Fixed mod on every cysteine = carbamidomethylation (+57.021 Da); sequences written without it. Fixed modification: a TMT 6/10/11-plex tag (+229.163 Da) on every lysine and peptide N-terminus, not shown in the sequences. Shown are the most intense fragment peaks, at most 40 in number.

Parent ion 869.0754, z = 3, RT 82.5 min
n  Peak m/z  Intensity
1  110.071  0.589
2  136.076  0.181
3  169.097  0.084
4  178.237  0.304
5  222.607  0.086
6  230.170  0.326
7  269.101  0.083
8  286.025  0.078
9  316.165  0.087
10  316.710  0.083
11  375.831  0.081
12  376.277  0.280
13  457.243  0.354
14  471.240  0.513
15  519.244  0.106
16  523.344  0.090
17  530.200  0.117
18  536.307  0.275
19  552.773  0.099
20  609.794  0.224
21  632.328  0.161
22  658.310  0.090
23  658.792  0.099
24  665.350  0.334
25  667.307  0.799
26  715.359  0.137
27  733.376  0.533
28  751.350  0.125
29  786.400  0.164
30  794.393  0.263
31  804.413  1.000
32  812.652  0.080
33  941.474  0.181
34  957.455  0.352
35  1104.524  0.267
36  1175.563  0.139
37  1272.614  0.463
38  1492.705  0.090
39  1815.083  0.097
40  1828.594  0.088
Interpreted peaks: 376.28 is y1 +K | 536.31 is y2 +C | 665.35 is y3 +E | 794.39 is y4 +E | 957.46 is y5 +Y | 1175.56 is y7 +AF | 1272.61 is y8 +P | 519.24 is b2 +EC | 632.33 is b3 +L | 733.38 is b4 +T | 804.41 is b5 +A | 941.47 is b6 +H | 471.24 is b6++ | 552.77 is b7++ +Y | 609.79 is b8++ +N | 667.31 is b9++ +D | 751.35 is b11++ +PA | 786.40 is b5-H2O | 658.79 is b9-NH3++ | 169.10 is int PA | 316.17 is int PAF | 530.20 is int HYND | 110.07 is immonium H | 136.08 is immonium Y | 230.17 is whole tag
Proposed peptides:
  ECLTAHYNDPAFYEECK (0.99)
Modifications: only the fixed ones | Bond coverage: 15 of 16 | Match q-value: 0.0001 | Observed mass: 2604.204 Da | Order not shown by the fragments: E1-C2

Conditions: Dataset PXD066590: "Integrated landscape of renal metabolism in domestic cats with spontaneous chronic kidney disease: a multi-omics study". Sample from Felis catus. Conditions of this sample: material: kidney medulla. Protein cleavage by trypsin. Which instrument? Orbitrap Fusion Lumos.